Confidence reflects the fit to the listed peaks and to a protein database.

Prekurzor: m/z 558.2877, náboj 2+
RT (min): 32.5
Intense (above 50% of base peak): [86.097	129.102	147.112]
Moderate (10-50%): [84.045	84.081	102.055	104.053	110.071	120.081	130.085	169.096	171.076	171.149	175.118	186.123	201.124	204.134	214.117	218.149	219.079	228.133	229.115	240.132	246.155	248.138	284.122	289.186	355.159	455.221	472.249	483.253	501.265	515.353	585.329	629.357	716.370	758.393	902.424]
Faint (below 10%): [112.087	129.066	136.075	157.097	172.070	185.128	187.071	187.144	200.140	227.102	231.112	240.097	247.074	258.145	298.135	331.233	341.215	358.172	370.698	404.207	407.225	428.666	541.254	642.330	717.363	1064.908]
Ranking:
* [Gln->pyro-Glu]-QFVEKPDAAK, firm
Modifications: cyclisation to pyroglutamate on the N-terminus
Mass error: -4.5 ppm
Intensity explained: 46%
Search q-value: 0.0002
Protein match: mannose-1-phosphate guanylyltransferase (cpsB, A0A0K2GG84)
Protein's organism: Nitrospira moscoviensis
Residues whose order the peaks leave open: Q1-V3
Identified fragments: 84.045 is a1; 84.081 is K-NH3 immonium; 102.055 is E immonium; 120.081 is F immonium; 129.102 is y1-H2O; 130.085 is y1-NH3; 147.112 is y1; 200.140 is y2-H2O; 201.124 is y2-NH3; 218.149 is y2; 231.112 is a2; 284.122 is int. PDA; 289.186 is y3; 355.159 is int. PDAA; 358.172 is b3; 370.698 is y7-H2O++; 404.207 is y4; 483.253 is y5-H2O; 501.265 is y5; 629.357 is y6; 758.393 is y7

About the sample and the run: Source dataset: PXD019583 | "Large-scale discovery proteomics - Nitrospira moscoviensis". Sample organism: Nitrospira moscoviensis. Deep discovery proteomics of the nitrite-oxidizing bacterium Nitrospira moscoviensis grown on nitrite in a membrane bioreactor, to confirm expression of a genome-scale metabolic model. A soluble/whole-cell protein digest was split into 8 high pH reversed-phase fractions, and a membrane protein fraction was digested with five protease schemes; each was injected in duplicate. Conditions of this sample: run type: fraction series; strain: M-1; genome: NZ_CP011801.1; material: cells; medium: NOB mineral salts medium with nitrite; setting: membrane bioreactor, steady state; extract: soluble protein fraction, high pH reversed-phase fractionated; fraction: high pH fraction 2. Digestion was done with trypsin. MS instrument: Q Exactive.